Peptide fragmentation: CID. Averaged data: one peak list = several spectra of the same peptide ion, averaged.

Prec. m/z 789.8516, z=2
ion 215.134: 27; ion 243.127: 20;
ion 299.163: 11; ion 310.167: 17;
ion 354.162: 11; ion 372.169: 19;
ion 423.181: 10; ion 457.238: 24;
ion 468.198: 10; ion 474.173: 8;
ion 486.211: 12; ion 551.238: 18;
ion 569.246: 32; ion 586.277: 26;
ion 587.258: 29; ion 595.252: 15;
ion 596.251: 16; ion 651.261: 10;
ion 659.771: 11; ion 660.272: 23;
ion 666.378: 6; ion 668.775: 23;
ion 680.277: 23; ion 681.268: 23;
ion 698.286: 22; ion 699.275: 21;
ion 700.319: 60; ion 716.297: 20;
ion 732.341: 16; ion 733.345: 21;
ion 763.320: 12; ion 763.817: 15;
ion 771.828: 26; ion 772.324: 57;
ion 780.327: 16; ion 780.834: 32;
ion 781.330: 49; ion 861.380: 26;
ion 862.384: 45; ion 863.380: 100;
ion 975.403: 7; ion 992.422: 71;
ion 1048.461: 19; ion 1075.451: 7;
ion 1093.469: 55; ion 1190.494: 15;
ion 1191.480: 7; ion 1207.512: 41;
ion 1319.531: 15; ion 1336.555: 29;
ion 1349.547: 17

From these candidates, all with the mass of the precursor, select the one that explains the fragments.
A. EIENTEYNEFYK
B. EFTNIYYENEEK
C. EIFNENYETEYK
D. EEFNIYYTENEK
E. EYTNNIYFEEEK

(A)

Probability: 99%
Fragment ions: 215.13 = a2; 243.13 = b2; 310.17 = y2; 354.16 = b3-H2O; 372.17 = b3; 423.18 = y6-H2O²⁺; 457.24 = y3; 468.20 = b4-H2O; 474.17 = ENTE internal; 486.21 = b4; 569.25 = b5-H2O; 586.28 = y4; 587.26 = b5; 595.25 = y9-H2O²⁺; 659.77 = y10-H2O²⁺; 660.27 = y10-NH3²⁺; 668.78 = y10²⁺; 698.29 = b6-H2O; 699.28 = b6-NH3; 700.32 = y5; 716.30 = b6; 780.83 = precursor-H2O²⁺; 781.33 = precursor-NH3²⁺; 863.38 = y6; 975.40 = b8-H2O; 992.42 = y7; 1075.45 = y8-H2O; 1093.47 = y8; 1190.49 = y9-NH3; 1191.48 = y9-NH3+i; 1207.51 = y9; 1319.53 = y10-NH3; 1336.56 = y10